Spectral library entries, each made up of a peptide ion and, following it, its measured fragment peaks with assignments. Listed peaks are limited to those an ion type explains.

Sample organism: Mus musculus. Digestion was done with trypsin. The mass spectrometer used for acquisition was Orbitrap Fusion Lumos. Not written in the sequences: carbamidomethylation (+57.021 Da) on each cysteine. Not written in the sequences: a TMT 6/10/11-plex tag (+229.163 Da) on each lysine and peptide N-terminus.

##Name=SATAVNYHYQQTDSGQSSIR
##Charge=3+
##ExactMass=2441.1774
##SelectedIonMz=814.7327
# mass/charge  height  Ion
773.435  999  b6
560.324  788  b4
936.498  654  b7
110.071  588  imm. H
659.392  531  b5
734.379  478  y7
136.075  393  imm. Y
1369.633  388  y12
230.170  359  whole tag
489.286  285  b3
1073.556  266  b8
175.118  260  y1
1206.570  256  y11
950.454  230  y9
1078.512  206  y10
908.504  197  a7
301.129  178  int(YH)
1189.548  178  y11-NH3
273.134  155  int(YH-CO)
388.238  134  b2
849.405  114  y8
1364.676  81  b10
1188.561  79  y11-H2O
532.329  78  a4
317.202  76  b1
1045.563  73  a8
647.348  72  y6
271.175  62  y2-NH3
918.489  62  b7-H2O
214.118  59  int(VN)
753.851  53  y13²⁺
101.070  53  imm. Q
1060.504  52  y10-H2O
289.207  48  a1
618.816  45  b9²⁺
292.128  44  int(YQ)
471.278  43  b3-H2O
Confidence: 0.99